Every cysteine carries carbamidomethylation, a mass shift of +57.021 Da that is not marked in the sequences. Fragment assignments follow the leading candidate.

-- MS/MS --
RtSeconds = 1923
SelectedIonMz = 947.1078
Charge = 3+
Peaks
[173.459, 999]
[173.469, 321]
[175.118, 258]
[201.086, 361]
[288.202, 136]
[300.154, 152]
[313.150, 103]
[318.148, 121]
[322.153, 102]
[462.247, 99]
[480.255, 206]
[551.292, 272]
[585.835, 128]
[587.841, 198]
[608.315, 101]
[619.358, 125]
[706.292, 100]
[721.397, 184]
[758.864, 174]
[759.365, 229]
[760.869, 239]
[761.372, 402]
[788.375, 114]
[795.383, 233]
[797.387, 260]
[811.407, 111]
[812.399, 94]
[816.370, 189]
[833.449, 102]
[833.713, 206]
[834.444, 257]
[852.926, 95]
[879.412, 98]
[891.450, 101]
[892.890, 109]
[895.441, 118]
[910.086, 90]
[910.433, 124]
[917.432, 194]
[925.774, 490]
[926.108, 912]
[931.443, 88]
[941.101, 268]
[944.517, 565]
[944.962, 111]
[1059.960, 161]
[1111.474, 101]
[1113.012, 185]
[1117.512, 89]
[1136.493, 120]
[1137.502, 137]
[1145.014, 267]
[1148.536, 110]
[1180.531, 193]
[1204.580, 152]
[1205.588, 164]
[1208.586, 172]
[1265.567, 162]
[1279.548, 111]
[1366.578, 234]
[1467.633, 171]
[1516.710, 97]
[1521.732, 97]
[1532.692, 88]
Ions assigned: {"175.12": "y1", "322.15": "y2", "619.36": "y5", "1137.50": "y9", "1265.57": "y10", "816.37": "y14^2", "1059.96": "y19^2", "1145.01": "y21^2", "1180.53": "y22^2", "480.26": "b5", "551.29": "b6", "608.32": "b7", "721.40": "b8", "1208.59": "b13", "1113.01": "y21-CH4SO^2", "1136.49": "y21-NH3^2", "1148.54": "y22-CH4SO^2", "462.25": "b5-H2O", "925.77": "precursor-CH4SO^3", "941.10": "precursor-H2O^3", "300.15": "DIA internal", "926.11": "precursor-CH4SO^3 M+1"}
Candidates, best first:
* IGATHAGISVGEDGATHQCNEDIALM(ox)R: good, 90%
Modified residues: oxidation on M26
Formula: C115H187N37O43S2
Calculated monoisotopic mass: 2838.3025 Da
Precursor mass error: -0.3 ppm
Explained intensity: 38%
Cleavages seen: 10 of 26
Precursor neutral mass: 2838.302 Da
Stretches of unproven order: I1-H5, S9-D13, G14-H17, C19-D22, I23-L25

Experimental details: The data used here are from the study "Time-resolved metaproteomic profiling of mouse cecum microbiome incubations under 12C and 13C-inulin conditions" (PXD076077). Protein digestion was performed with trypsin. Spectra were acquired by HCD fragmentation; the instrument was Orbitrap Fusion.